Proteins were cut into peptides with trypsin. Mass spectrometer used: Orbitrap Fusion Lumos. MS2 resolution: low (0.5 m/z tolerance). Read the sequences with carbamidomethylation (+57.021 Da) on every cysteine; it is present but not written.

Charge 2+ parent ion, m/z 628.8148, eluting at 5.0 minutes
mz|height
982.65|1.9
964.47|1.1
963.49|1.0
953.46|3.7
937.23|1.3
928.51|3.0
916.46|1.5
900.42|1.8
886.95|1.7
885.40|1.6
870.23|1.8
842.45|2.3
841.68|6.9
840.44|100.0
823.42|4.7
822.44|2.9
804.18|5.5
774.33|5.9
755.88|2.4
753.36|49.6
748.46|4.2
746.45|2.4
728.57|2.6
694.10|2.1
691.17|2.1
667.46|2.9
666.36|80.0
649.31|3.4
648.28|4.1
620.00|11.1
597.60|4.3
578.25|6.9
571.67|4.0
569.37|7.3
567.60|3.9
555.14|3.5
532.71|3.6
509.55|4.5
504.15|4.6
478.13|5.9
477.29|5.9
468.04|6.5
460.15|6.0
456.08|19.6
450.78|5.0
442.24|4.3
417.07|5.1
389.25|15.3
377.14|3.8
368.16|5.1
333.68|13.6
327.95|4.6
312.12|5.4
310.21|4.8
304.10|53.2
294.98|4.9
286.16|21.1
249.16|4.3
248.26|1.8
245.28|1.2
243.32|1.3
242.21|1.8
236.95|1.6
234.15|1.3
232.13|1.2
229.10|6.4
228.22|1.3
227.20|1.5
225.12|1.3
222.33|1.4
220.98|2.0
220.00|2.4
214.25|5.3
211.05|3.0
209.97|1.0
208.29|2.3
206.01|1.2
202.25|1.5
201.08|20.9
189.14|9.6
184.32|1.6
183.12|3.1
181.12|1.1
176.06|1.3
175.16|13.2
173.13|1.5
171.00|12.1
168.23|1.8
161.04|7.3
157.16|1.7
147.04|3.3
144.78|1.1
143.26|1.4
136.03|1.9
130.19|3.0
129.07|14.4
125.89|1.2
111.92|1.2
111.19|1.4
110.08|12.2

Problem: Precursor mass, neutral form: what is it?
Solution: With 1.00728 as the proton mass, (m/z − 1.00728) × 2 = 1255.615 Da.

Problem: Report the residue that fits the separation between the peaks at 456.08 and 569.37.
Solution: The residue matching the gap of 113.29 is leucine or isoleucine (L/I), residue mass 113.08.

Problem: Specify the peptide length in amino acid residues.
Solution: Its length is 12 residues.

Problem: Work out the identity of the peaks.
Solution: y_1 +R 175.16, y_2 +H 312.12, y_4 +GS 456.08, y_5 +I 569.37, y_6 +P 666.36, y_6^2 333.68, y_7 +S 753.36, y_8 +S 840.44, y_9 +I 953.46, y_9^2 477.29, y_11^2 +SD 578.25, b_2 +TS 189.14, b_3 +D 304.10, b_5 +IS 504.15, y_6-H2O 648.28, y_8-H2O 822.44, y_8-NH3 823.42, b_2-H2O 171.00, b_3-H2O 286.16, a_2 161.04, a_4 389.25, precursor-H2O^2 620.00, H immonium 110.08, y_6 13C 667.46

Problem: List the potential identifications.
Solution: TSDISSPIGSHR
Match confidence: 99%

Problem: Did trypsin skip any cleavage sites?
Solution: None.

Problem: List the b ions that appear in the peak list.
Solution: b2, b3 and b5.